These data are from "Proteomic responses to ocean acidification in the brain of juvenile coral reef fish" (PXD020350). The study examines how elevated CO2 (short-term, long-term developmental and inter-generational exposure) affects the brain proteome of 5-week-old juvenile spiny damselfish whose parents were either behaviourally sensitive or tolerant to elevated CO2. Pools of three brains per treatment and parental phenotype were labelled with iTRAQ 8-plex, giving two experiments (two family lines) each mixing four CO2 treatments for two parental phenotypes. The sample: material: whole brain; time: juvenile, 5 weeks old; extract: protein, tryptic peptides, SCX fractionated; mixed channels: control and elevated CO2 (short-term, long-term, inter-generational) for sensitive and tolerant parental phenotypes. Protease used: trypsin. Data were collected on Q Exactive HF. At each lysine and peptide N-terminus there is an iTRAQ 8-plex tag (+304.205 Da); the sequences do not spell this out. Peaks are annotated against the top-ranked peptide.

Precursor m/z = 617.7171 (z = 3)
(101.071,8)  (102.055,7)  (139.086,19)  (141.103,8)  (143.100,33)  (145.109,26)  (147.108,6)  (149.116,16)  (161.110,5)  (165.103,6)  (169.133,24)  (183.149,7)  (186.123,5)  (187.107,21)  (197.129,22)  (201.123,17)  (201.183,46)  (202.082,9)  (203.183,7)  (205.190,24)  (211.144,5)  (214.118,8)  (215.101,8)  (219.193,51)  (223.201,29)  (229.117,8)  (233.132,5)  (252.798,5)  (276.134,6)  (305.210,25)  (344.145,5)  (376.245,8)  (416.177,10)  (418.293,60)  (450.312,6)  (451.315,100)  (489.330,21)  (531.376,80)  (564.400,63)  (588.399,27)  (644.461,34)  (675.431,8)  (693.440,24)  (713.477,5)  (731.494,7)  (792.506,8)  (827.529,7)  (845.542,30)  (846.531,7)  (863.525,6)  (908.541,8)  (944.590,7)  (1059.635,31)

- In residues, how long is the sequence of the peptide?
  Length: 11 residues.

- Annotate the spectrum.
  y(1) = 451.315, y(2) = 564.400, y(3) = 693.440, y(4) = 792.506, b(1) = 418.293, b(2) = 531.376, b(3) = 644.461, b(4) = 731.494, b(5) = 845.542, b(6) = 944.590, b(7) = 1059.635, y(3)-H2O = 675.431, b(4)-H2O = 713.477, b(5)-H2O = 827.529, internal NV-CO = 186.123, internal VD-CO = 187.107, internal LS = 201.123, internal SN = 202.082, internal NV = 214.118, internal VD = 215.101, internal VE = 229.117, internal DVE = 344.145, internal SNVD = 416.177, immonium E = 102.055, whole tag = 305.210

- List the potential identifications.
  LILSNVDVELK
Est. probability: 99%

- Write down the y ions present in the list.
  y1, y2, y3 and y4.